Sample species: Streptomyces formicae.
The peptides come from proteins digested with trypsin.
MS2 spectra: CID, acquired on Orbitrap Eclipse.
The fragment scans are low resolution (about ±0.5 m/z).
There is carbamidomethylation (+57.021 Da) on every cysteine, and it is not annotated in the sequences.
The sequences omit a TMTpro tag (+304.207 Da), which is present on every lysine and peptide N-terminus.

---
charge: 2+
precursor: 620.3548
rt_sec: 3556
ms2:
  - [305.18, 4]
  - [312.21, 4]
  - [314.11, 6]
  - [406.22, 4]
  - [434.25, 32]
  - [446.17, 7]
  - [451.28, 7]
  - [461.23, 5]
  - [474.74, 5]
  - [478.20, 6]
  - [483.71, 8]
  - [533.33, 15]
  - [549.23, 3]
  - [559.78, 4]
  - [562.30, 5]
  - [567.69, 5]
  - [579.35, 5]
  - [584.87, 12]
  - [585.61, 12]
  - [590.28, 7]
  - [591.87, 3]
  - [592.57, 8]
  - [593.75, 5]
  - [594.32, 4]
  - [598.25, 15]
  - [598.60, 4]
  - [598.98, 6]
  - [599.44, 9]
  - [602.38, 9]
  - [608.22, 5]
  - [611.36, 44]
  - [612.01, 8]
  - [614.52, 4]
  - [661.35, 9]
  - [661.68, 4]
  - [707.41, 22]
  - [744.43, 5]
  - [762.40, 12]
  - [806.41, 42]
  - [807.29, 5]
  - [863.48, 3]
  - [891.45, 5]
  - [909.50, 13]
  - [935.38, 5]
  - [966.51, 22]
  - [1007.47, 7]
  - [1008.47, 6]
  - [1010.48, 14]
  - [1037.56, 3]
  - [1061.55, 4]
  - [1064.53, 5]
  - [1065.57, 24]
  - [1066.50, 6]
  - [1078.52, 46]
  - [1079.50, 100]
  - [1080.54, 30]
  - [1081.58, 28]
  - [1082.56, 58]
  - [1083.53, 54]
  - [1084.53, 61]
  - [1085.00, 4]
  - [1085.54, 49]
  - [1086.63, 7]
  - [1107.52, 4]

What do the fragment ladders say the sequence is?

The precursor at m/z 620.3548, charge 2+, has a neutral mass of 1238.695 Da.

y ladder, starting at 19.018 for water plus a proton, read from the C-terminus:
y ion 478.20: +459.18 = a gap (residues unknown)
y ion 579.35: +101.15 = T
y ion 707.41: +128.06 = a gap that could be Q, or A + G
y ion 806.41: +99.00 = V
Subtract the last y ion from the whole peptide (MH+): 433.29 = E with the terminal +304.21

From a start of one proton (1.007), the b ions read from the N-terminal end:
b1 434.25: +433.24 = E with the terminal +304.21
b2 533.33: +99.08 = V
b3 590.28: +56.95 = G
b4 661.35: +71.07 = A
b5 762.40: +101.05 = T
b6 909.50: +147.10 = F
b7 966.51: +57.01 = G
b8 1065.57: +99.06 = V
Delta (MH+ - H2O - last b): 156.12 = R

So the match is EVGATFGVR, and its mass works out to 1238.694 Da.

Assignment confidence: near certain
Fragment annotation: 478.20 y4+, 579.35 y5+ +T, 707.41 y7+ +GA, 806.41 y8+ +V, 434.25 b1+ +E, 533.33 b2+ +V, 590.28 b3+ +G, 661.35 b4+ +A, 762.40 b5+ +T, 909.50 b6+ +F, 966.51 b7+ +G, 1065.57 b8+ +V, 314.11 y3-NH3+, 461.23 y4-NH3+, 744.43 b5-H2O+, 891.45 b6-H2O+, 406.22 a1+, 1037.56 a8+, 611.36 prec-H2O++, 807.29 y8+ M+1, 1066.50 b8+ M+1